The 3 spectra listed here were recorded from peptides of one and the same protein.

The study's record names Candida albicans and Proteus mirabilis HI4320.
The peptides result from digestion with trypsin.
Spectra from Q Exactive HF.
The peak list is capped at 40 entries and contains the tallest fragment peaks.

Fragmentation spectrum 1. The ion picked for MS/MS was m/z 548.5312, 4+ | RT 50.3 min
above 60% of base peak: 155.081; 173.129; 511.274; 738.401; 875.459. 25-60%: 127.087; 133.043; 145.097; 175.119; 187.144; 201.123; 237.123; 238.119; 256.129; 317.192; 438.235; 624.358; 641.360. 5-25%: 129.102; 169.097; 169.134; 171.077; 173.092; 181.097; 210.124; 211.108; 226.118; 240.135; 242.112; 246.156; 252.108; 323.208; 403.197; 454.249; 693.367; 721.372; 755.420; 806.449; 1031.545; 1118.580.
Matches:
1. GPTISIATAC[Carbamidomethyl]TSGVHNIGHAAR	99%
Peak identities: 127.087 a2; 133.043 imm. C(cam); 145.097 int AT-CO; 155.081 b2; 173.092 int AT; 173.129 int IS-CO; 175.119 y1; 201.123 int IS; 238.119 b3-H2O; 246.156 y2; 252.108 int HN; 256.129 b3; 317.192 y3; 438.235 y8++; 454.249 y4; 511.274 y5; 624.358 y6; 721.372 y7-NH3; 738.401 y7; 875.459 y8; 1031.545 y10; 1118.580 y11

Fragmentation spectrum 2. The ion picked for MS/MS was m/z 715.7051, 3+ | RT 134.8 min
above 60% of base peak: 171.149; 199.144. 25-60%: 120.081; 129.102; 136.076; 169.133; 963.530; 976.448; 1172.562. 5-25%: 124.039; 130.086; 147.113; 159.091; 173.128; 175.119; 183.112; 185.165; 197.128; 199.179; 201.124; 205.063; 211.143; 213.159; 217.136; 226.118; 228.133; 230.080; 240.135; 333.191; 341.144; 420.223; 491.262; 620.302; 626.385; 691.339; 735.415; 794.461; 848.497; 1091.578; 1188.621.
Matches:
1. VVVTGLGM[Oxidation]LSPVGNNAEASWK	99%
Peak identities: 129.102 y1-H2O; 130.086 y1-NH3; 147.113 y1; 159.091 imm. W; 169.133 int PV-CO; 171.149 a2; 173.128 int VT-CO; 183.112 int VT-H2O; 197.128 int PV; 199.144 b2; 201.124 int VT; 205.063 int GM[Oxidation]; 228.133 int GLG; 333.191 y2; 420.223 y3; 491.262 y4; 620.302 y5; 626.385 b7; 691.339 y6; 976.448 y9; 1172.562 y11

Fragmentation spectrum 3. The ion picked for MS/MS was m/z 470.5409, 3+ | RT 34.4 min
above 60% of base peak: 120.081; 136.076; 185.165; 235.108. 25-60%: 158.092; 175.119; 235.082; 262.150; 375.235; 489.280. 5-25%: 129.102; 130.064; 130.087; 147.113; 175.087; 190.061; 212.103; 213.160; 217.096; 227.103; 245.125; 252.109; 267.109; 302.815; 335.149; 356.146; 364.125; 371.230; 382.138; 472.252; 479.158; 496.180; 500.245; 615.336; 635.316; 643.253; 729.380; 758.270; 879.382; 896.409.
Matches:
1. DFNHEDYNLSR	99%
Peak identities: 120.081 imm. F; 136.076 imm. Y; 158.092 y1-NH3; 175.119 y1; 235.108 a2; 245.125 y2-NH3; 252.109 int NH; 262.150 y2; 267.109 int HE; 364.125 int HED-H2O; 375.235 y3; 382.138 int HED; 472.252 y4-NH3; 489.280 y4; 496.180 int NHED; 635.316 y5-NH3; 643.253 b5; 758.270 b6; 879.382 y7-NH3; 896.409 y7

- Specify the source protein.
  3-oxoacyl-[acyl-carrier-protein] synthase 2 (fabF, B4ETD1, Proteus mirabilis).

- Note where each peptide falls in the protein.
  VVVTGLGMLSPVGNNAEASWK (6-26), DFNHEDYNLSR (56-66), GPTISIATACTSGVHNIGHAAR (156-177).

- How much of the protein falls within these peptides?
  13% of the protein: 54 of 413 residues.